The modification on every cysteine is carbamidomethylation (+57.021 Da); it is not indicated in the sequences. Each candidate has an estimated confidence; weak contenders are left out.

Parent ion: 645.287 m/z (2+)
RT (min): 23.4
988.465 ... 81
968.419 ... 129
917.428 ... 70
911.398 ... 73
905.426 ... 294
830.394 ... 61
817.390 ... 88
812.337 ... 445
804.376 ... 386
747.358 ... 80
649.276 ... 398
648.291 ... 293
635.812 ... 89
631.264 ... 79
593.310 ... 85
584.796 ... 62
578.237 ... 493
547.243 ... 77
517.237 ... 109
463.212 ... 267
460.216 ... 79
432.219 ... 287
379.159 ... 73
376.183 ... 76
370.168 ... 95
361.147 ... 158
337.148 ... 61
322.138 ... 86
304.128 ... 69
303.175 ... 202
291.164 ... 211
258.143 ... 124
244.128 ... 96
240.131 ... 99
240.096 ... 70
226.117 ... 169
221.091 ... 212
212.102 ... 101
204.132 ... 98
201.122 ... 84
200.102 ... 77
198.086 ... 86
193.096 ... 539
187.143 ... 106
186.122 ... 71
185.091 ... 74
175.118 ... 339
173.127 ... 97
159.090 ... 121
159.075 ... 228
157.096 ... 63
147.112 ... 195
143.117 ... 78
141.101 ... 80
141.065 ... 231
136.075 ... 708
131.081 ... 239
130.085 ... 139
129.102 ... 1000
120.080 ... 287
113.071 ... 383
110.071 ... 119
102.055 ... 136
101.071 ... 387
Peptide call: GYTGVYAN(deam)GDGSK
Assignment confidence: near certain
Modifications: deamidation on N8
Elemental formula: C55H80N14O22
Calculated mass: 1288.5572 Da
Matched intensity: 47%
Cleavages seen: 9 of 12
Protein: Aliphatic amidase (PHATRDRAFT_54969, B7G8X8)
Location: 285-297
Precursor neutral mass: 1288.559 Da
Order not shown by the fragments: G1-Y2, G9-D10, G11-S12
Fragment ions:
988.465 ... 81 = none
968.419 ... 129 = y10
917.428 ... 70 = none
911.398 ... 73 = y9
905.426 ... 294 = none
830.394 ... 61 = none
817.390 ... 88 = none
812.337 ... 445 = y8
804.376 ... 386 = none
747.358 ... 80 = none
649.276 ... 398 = y7
648.291 ... 293 = none
635.812 ... 89 = none
631.264 ... 79 = y7-18
593.310 ... 85 = none
584.796 ... 62 = none
578.237 ... 493 = y6
547.243 ... 77 = none
517.237 ... 109 = none
463.212 ... 267 = y5
460.216 ... 79 = b5-18
432.219 ... 287 = none
379.159 ... 73 = b4
376.183 ... 76 = none
370.168 ... 95 = none
361.147 ... 158 = b4-18
337.148 ... 61 = none
322.138 ... 86 = b3
304.128 ... 69 = b3-18
303.175 ... 202 = none
291.164 ... 211 = y3
258.143 ... 124 = int. TGV
244.128 ... 96 = none
240.131 ... 99 = int. TGV-18
240.096 ... 70 = none
226.117 ... 169 = none
221.091 ... 212 = b2
212.102 ... 101 = none
204.132 ... 98 = none
201.122 ... 84 = none
200.102 ... 77 = none
198.086 ... 86 = none
193.096 ... 539 = a2
187.143 ... 106 = none
186.122 ... 71 = none
185.091 ... 74 = none
175.118 ... 339 = none
173.127 ... 97 = none
159.090 ... 121 = none
159.075 ... 228 = none
157.096 ... 63 = none
147.112 ... 195 = y1
143.117 ... 78 = none
141.101 ... 80 = none
141.065 ... 231 = none
136.075 ... 708 = Y immonium
131.081 ... 239 = none
130.085 ... 139 = y1-17
129.102 ... 1000 = y1-18
120.080 ... 287 = none
113.071 ... 383 = none
110.071 ... 119 = none
102.055 ... 136 = none
101.071 ... 387 = none

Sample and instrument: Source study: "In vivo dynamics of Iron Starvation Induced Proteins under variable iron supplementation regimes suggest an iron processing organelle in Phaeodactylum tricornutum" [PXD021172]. The sample was prepared from Phaeodactylum tricornutum. The sample: material: cells. The proteins were cleaved with trypsin. Instrument used: Q Exactive Plus.